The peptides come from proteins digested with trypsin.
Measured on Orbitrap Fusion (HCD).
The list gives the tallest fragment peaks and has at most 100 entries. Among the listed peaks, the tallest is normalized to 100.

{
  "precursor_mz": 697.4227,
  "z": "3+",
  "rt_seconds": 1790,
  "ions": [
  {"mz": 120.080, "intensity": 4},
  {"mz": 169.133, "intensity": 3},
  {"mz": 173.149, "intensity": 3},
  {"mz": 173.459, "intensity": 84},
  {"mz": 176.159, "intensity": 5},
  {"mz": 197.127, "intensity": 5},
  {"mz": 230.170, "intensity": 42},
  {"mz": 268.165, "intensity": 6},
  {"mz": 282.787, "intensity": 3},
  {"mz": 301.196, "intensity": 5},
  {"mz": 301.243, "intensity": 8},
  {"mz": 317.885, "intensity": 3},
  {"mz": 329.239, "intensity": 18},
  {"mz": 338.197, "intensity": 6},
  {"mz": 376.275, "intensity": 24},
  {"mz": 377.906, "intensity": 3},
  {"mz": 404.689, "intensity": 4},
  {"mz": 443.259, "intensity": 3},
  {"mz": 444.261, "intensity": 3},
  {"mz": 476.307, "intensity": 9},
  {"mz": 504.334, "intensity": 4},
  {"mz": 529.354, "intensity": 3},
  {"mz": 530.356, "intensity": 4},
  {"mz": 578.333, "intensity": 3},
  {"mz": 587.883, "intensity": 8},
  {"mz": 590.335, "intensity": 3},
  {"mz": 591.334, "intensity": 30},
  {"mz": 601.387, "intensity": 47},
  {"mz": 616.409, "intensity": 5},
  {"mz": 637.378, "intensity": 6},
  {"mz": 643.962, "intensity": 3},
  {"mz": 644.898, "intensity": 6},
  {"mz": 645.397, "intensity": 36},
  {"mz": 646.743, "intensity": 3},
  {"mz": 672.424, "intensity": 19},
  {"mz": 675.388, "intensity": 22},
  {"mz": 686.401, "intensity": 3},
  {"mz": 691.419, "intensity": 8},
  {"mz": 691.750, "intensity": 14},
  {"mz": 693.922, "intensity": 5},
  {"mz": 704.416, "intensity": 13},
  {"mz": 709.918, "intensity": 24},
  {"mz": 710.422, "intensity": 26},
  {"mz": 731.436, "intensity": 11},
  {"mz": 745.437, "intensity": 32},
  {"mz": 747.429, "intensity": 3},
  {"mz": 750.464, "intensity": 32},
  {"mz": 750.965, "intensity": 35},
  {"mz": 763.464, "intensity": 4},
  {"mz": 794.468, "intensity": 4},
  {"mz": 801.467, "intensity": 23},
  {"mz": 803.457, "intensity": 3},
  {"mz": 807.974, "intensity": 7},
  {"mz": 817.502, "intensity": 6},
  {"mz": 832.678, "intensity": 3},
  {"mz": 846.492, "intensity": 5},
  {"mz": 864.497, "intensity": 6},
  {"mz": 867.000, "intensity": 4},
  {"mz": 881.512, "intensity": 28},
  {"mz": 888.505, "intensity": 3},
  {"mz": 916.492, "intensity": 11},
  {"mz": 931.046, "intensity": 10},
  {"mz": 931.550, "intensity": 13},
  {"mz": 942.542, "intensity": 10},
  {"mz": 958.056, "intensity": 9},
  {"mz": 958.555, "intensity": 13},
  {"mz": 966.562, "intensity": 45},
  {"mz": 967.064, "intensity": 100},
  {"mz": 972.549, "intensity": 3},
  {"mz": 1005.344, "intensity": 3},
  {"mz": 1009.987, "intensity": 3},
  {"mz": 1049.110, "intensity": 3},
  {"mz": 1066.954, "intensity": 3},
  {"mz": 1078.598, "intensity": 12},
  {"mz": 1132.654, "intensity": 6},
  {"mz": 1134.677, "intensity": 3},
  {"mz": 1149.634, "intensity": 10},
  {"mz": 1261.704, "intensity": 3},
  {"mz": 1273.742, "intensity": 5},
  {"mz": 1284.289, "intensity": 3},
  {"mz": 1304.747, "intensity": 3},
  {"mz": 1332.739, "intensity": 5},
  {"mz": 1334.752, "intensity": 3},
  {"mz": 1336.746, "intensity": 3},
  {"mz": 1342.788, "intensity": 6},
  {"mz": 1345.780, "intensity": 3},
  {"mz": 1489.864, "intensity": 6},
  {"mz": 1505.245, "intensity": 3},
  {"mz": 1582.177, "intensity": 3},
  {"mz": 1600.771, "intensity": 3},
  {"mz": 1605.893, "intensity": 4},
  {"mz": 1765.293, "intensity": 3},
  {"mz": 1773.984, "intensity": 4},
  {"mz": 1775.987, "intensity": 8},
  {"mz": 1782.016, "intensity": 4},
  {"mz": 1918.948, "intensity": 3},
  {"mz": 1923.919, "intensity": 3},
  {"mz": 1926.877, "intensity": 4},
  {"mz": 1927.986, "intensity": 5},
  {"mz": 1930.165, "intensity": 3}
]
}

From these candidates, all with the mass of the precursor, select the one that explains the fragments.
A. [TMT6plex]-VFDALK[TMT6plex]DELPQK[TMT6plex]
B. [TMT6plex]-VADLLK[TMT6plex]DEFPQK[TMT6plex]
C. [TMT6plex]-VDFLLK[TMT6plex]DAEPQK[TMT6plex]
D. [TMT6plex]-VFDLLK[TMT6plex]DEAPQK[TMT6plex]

D

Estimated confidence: 99%
Peaks accounted for:
y3	601.387
cleaved tag	230.170
b7 2+	645.397
y9 2+ isotope	750.965
b9 2+	745.437
y9 2+	750.464
b3	591.334
y11 2+	881.512
b8 2+ isotope	710.422
y1	376.275
b8 2+	709.918
y5	801.467
y4	672.424
b1	329.239
p-NH3 3+	691.750
b4	704.416
y6	916.492
b2	476.307
b6 2+	587.883
a1	301.243
p-H2O 3+	691.419
y10 2+	807.974
b9	1489.864
y7 2+	637.378
b5	817.502
y8 2+	693.922
y3 2+	301.196
y7	1273.742
imm(F)	120.080
y2	504.334
b4-H2O	686.401